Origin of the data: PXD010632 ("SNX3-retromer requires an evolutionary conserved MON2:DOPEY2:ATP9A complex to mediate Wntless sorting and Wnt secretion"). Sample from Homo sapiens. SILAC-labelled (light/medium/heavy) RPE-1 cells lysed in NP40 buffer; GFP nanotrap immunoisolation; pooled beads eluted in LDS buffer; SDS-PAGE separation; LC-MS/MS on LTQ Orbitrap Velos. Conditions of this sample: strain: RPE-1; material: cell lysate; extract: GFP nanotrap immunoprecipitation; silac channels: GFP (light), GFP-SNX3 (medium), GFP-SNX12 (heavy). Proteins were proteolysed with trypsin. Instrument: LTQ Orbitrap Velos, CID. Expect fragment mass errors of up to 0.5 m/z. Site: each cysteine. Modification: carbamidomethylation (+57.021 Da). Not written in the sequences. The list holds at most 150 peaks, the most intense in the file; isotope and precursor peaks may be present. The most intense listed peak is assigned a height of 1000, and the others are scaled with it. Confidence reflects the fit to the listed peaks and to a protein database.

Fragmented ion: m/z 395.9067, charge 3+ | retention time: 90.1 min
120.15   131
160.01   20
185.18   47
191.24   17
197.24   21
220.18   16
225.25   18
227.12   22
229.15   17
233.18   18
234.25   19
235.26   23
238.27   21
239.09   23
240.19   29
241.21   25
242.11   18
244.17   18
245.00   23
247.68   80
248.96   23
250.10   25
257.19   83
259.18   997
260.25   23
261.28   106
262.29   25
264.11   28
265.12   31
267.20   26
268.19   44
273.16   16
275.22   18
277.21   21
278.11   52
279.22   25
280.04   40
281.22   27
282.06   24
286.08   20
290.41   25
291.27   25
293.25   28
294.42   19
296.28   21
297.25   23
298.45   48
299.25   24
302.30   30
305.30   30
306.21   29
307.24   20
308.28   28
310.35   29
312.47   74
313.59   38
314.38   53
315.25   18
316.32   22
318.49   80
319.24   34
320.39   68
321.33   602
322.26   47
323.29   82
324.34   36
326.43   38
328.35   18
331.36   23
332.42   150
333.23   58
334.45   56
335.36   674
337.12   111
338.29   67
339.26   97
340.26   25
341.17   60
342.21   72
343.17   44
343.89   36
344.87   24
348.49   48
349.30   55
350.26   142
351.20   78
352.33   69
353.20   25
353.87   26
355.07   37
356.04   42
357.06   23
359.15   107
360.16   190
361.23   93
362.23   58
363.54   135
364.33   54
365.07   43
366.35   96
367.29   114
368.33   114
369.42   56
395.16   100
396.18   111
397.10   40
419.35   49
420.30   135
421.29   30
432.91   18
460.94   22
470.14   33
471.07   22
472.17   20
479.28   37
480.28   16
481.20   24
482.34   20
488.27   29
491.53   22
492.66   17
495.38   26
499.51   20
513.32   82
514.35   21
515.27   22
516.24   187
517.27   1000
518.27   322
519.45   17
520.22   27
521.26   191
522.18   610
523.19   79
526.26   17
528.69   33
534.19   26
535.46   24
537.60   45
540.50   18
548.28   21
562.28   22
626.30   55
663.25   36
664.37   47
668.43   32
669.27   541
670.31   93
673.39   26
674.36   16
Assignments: y4+ (420.30); y5+ +P (517.27); y5++ (259.18); y6+ +F (664.37); b2+ +DR(+6) (278.11); b4+ +PF (522.18); b5+ +F (669.27); b5++ (335.36); immonium F (120.15); y4+ 13C (421.29); b4+ 13C (523.19); b5+ 13C (670.31)
Likeliest peptide: DR(+6)PFFPGLVK(+4)
Posterior probability: 99%
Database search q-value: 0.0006
Neutral mass: 1184.698 Da